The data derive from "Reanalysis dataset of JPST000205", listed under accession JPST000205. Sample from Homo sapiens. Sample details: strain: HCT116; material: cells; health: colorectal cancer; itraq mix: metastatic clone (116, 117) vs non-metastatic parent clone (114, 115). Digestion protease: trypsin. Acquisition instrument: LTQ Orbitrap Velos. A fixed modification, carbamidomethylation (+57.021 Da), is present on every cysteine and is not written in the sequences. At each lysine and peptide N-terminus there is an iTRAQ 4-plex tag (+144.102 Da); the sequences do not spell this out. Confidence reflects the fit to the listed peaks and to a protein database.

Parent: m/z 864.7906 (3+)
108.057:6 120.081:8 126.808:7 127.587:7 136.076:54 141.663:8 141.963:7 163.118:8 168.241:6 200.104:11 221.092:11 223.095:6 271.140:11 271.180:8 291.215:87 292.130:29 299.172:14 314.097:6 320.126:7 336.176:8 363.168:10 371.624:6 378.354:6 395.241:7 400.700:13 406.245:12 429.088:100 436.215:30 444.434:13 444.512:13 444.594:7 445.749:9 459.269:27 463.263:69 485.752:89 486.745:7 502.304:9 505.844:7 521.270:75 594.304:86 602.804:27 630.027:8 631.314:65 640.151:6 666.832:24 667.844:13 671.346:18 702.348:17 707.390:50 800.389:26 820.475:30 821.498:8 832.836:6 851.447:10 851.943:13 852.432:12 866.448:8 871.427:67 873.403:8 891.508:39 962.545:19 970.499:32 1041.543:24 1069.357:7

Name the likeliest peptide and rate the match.
SINPDEAVAYGAAVQAAILMGDK
Match probability: 99%
Alternatives: none in contention

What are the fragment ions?
291.215: y1, 406.245: y2, 463.263: y3, 594.304: y4, 707.390: y5, 820.475: y6, 891.508: y7, 962.545: y8, 459.269: b3, 671.346: b5, 800.389: b6, 871.427: b7, 970.499: b8, 1041.543: b9, 200.104: internal QA, 221.092: internal YG, 271.140: internal QAA, 292.130: internal AYG, 299.172: internal AVQ, 363.168: internal AYGA, 136.076: imm(Y)

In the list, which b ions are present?
b3, b5, b6, b7, b8 and b9.